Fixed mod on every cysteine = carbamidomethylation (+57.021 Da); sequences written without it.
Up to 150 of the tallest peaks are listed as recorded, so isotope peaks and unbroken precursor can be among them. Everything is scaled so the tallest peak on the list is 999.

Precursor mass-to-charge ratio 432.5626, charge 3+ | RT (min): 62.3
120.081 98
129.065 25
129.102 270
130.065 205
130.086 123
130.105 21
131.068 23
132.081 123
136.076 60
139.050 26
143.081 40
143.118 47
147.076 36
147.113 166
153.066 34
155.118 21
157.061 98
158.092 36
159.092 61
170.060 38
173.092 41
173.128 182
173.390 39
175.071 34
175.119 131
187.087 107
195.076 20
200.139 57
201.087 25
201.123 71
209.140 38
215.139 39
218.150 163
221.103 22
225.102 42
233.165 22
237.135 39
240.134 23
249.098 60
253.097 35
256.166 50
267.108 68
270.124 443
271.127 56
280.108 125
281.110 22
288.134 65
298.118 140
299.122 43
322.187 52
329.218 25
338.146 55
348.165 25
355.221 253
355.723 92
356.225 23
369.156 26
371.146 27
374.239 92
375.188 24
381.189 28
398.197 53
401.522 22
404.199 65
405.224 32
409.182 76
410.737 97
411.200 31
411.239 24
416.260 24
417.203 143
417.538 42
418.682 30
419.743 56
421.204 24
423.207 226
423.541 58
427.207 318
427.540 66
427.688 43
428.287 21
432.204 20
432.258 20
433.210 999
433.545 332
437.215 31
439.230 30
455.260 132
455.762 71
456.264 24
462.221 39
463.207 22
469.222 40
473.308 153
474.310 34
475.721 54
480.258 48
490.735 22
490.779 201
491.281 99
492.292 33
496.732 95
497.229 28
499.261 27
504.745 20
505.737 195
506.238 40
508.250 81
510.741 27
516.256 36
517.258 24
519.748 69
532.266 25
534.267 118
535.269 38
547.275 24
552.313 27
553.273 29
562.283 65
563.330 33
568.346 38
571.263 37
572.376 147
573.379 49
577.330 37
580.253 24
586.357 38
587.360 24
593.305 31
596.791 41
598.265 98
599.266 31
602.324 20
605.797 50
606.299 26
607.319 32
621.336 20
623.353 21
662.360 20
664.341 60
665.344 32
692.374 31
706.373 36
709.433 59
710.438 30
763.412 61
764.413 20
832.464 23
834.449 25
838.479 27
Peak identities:
* 147.11 = y1 +K
* 218.15 = y2 +A
* 374.24 = y4 +GV
* 473.31 = y5 +V
* 572.38 = y6 +V
* 709.43 = y7 +H
* 355.22 = y7 2+
* 838.48 = y8 +E
* 419.74 = y8 2+
* 455.26 = y9 2+ +A
* 490.78 = y10 2+ +A
* 129.10 = y1-H2O
* 130.09 = y1-NH3
* 200.14 = y2-H2O
* 201.12 = y2-NH3
* 410.74 = y8-H2O 2+
* 298.12 = b2-H2O
* 369.16 = b3-H2O
* 288.13 = a2
* 256.17 = internal-VVG
* 338.15 = internal-AEH
* 409.18 = internal-AAEH
* 437.22 = internal-AEHV
* 159.09 = Imm-W
* 130.11 = y1-H2O isotope
* 299.12 = b2-H2O isotope
* 355.72 = y7 2+ isotope
* 356.23 = y7 2+ 2nd isotope
* 411.24 = y8-H2O 2+ isotope
* 455.76 = y9 2+ isotope
* 456.26 = y9 2+ 2nd isotope
* 474.31 = y5 isotope
* 491.28 = y10 2+ isotope
* 573.38 = y6 isotope
* 710.44 = y7 isotope
Ranking:
1. EWAAEHVVGVAK 99%
Modified residues: none | Calculated mass: 1294.6670 Da | Explained intensity: 29% | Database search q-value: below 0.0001

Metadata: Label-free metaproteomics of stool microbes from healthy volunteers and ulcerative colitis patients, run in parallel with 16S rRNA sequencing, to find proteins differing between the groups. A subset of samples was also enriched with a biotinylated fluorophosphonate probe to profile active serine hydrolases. The sample: organism: human gut microbiota; material: fecal microbes (stool). Digestion protease: trypsin. Fragmentation by HCD; spectra measured on Orbitrap Fusion.